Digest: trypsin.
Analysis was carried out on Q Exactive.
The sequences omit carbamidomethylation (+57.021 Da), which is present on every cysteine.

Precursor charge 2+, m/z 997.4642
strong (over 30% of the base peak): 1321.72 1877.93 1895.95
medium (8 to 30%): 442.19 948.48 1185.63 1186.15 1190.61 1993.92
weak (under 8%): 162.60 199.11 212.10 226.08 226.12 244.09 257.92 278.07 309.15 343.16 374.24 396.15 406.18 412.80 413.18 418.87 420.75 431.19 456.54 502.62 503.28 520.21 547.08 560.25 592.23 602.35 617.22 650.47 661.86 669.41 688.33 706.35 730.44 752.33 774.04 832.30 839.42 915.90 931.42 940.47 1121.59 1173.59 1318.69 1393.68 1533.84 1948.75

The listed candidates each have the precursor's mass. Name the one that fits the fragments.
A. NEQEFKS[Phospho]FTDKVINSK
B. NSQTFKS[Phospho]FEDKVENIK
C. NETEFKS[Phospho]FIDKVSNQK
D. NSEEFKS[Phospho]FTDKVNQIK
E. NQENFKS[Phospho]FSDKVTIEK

It is B, NSQTFKS[Phospho]FEDKVENIK.

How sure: near certain
Peaks accounted for: 374.24 (y3), 503.28 (y4), 602.35 (y5), 730.44 (y6), 1121.59 (y9), 431.19 (b4), 706.35 (b6), 1190.61 (y10-H3PO4), 1318.69 (y11-H3PO4), 413.18 (b4-H2O), 560.25 (b5-H2O), 1393.68 (b12-H3PO4), 915.90 (b15-NH3++), 948.48 (prec-H3PO4++), 1993.92 (prec)